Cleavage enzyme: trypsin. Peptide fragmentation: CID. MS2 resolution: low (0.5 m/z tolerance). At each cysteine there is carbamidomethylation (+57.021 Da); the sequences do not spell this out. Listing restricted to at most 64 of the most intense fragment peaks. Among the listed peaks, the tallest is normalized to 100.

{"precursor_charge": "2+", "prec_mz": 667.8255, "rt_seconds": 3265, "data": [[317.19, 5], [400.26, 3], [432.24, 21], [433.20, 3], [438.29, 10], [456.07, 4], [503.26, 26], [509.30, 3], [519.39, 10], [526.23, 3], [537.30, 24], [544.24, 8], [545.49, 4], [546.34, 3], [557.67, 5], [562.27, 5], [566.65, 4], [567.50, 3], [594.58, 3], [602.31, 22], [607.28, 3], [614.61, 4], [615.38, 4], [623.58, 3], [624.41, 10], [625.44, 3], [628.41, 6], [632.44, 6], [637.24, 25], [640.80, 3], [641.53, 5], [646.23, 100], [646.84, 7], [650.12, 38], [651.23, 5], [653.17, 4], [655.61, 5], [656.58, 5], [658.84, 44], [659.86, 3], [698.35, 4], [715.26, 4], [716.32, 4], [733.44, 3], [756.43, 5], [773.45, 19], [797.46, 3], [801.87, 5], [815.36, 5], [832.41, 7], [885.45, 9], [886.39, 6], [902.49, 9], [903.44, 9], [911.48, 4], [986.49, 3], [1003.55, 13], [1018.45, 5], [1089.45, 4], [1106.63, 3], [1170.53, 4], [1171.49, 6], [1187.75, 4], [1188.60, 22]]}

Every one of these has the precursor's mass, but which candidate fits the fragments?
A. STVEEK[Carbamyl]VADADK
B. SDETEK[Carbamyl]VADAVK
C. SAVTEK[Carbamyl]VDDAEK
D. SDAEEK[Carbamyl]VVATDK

B, namely SDETEK[Carbamyl]VADAVK.

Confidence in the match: 0.90
Peak annotations: {"317.19": "y3", "432.24": "y4", "433.20": "b4", "503.26": "y5", "544.24": "b5-18", "562.27": "b5", "602.31": "y6", "624.41": "y11(2+)", "658.84": "prec-18(2+)", "715.26": "b6-18", "733.44": "b6", "756.43": "y7-17", "773.45": "y7", "815.36": "b7-17", "832.41": "b7", "885.45": "y8-17 or b8-18", "902.49": "y8", "903.44": "b8", "986.49": "y9-17", "1003.55": "y9", "1018.45": "b9", "1089.45": "b10", "1170.53": "b11-18", "1171.49": "b11-17", "1188.60": "b11"}